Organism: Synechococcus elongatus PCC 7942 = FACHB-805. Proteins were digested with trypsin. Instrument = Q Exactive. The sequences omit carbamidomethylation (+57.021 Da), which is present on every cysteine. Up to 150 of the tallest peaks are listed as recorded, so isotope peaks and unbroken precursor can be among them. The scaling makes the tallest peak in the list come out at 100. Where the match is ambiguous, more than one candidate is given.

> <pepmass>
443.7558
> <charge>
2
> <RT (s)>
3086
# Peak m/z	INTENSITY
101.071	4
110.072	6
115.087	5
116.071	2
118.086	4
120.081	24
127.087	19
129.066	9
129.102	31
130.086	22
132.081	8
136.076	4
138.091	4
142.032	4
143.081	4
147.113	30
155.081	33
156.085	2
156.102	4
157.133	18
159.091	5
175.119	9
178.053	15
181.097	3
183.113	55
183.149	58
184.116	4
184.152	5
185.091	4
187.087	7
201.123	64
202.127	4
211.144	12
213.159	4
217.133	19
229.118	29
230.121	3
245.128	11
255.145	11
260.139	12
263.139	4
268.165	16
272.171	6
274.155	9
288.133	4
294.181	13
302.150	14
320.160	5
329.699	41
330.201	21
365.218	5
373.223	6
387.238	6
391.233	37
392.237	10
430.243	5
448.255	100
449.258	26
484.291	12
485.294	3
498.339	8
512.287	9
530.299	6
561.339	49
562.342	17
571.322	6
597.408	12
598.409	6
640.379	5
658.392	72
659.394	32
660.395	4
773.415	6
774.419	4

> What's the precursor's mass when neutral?
Evaluating 2 × (m/z − 1.00728) gives 885.497 Da.

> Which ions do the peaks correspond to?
[(147.113, "y1"), (294.181, "y2"), (391.233, "y3"), (448.255, "y4"), (561.339, "y5"), (658.392, "y6"), (329.699, "y6(2+)"), (773.415, "y7"), (229.118, "b2"), (129.102, "y1-H2O"), (130.086, "y1-NH3"), (373.223, "y3-H2O"), (430.243, "y4-H2O"), (201.123, "a2"), (127.087, "int. GP-CO"), (155.081, "int. GP"), (183.149, "int. PL-CO"), (211.144, "int. PL"), (217.133, "int. PF-CO"), (245.128, "int. PF"), (268.165, "int. PLG"), (302.150, "int. GPF"), (365.218, "int. PLGP"), (512.287, "int. PLGPF"), (120.081, "immonium F"), (156.085, "int. GP iso1"), (184.152, "int. PL-CO iso1"), (202.127, "a2 iso1"), (230.121, "b2 iso1"), (330.201, "y6(2+) iso1"), (392.237, "y3 iso1"), (449.258, "y4 iso1"), (562.342, "y5 iso1"), (659.394, "y6 iso1"), (660.395, "y6 iso2"), (774.419, "y7 iso1")]

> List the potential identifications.
LDPLGPFK - 0.99

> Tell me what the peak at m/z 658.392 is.
The peak at m/z 658.392 is the ion y6, which here means the last 6 residues (PLGPFK), charge 1+.

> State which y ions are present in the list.
y1, y2, y3, y4, y5, y6 and y7.